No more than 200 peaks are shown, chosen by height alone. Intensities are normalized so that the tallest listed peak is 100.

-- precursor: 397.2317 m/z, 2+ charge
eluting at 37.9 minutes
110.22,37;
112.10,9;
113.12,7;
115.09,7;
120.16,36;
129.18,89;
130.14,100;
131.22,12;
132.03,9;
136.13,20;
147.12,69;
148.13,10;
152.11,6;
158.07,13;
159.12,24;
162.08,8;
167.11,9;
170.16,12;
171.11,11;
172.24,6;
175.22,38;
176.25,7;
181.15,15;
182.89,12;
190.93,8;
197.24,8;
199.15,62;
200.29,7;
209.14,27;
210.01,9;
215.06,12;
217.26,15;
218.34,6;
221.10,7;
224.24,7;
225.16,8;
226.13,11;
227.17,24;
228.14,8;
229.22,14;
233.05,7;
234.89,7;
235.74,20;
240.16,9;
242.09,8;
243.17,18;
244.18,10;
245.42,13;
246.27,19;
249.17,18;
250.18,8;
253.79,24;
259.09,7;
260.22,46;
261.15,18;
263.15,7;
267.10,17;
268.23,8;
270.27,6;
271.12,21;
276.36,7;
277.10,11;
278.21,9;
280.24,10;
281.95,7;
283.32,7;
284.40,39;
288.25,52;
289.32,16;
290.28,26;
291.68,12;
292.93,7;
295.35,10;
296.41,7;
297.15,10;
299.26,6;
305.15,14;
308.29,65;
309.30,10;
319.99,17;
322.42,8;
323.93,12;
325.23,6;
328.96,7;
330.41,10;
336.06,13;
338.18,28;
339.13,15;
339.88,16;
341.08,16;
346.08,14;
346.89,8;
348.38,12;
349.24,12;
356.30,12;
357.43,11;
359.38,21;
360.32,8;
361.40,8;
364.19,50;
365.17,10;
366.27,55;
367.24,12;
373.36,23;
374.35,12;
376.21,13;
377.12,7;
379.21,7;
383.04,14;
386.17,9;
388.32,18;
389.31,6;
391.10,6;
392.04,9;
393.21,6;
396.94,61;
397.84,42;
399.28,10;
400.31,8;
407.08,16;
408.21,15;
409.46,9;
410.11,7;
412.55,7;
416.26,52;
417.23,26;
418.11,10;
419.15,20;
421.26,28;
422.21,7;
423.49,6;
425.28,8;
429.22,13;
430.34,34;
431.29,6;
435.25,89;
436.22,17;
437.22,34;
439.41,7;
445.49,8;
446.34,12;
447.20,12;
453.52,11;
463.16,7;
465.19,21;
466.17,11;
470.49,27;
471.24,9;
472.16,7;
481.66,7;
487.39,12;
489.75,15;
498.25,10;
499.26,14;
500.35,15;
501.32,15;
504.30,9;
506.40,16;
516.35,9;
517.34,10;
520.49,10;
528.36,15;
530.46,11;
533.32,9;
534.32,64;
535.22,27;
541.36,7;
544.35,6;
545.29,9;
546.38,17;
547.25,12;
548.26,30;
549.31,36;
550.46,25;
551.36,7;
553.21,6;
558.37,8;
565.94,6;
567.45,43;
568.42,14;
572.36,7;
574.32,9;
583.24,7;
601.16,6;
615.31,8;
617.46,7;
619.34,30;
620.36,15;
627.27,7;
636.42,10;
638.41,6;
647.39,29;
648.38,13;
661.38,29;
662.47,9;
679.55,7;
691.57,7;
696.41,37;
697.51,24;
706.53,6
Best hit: SSALFIR (75%); alternatively LIHADPK (15%)
Peak annotations, taking the likeliest candidate: 120.16: imm. F | 147.12: a2 | 175.22: y1 or b2 | 288.25: y2 | 388.32: p-H2O 2+ | 435.25: y3 | 436.22: y3 isotope | 548.26: y4 | 619.34: y5 | 620.36: y5 isotope

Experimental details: Digestion protease: trypsin. Mass spectrometer Orbitrap Fusion, fragmentation HCD. Fragments were measured at unit resolution, so match them within 0.5 m/z.